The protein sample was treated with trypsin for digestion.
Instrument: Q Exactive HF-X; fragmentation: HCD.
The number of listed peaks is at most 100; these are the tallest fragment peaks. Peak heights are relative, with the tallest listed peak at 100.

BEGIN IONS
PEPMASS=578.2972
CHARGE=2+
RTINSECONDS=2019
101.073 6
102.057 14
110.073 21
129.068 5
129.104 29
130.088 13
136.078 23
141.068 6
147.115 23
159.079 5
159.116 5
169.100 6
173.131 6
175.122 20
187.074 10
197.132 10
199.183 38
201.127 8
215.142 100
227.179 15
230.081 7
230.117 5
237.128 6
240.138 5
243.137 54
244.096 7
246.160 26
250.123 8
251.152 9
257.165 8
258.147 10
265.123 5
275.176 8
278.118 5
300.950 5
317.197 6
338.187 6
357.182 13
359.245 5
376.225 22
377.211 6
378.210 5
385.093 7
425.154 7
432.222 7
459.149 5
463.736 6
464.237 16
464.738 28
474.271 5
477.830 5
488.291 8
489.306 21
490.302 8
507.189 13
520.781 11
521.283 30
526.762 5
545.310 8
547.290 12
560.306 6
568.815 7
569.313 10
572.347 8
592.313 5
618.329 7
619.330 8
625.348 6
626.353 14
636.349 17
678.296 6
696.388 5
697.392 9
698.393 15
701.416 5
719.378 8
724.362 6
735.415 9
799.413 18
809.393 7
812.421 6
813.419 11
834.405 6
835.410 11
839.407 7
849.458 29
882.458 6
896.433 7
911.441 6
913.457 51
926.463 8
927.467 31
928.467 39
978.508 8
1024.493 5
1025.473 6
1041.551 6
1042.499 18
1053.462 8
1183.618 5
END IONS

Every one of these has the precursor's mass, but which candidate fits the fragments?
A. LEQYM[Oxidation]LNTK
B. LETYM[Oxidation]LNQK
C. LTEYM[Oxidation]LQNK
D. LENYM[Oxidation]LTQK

(D)

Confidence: very high, 99%
Matched peaks: {"101.07": "Imm-Q", "102.06": "Imm-E", "129.10": "y1-H2O+", "130.09": "y1-NH3+", "136.08": "Imm-Y", "147.12": "y1+", "215.14": "a2+", "243.14": "b2+", "257.17": "y2-H2O+", "258.15": "y2-NH3+", "275.18": "y2+", "357.18": "b3+", "376.23": "y3+", "425.15": "internal NYM[Oxidation]", "489.31": "y4+", "572.35": "y5-CH4SO+", "636.35": "y5+", "735.42": "y6-CH4SO+", "799.41": "y6+", "849.46": "y7-CH4SO+", "896.43": "y7-NH3+", "913.46": "y7+", "978.51": "y8-CH4SO+", "1024.49": "y8-H2O+", "1025.47": "y8-NH3+", "1042.50": "y8+"}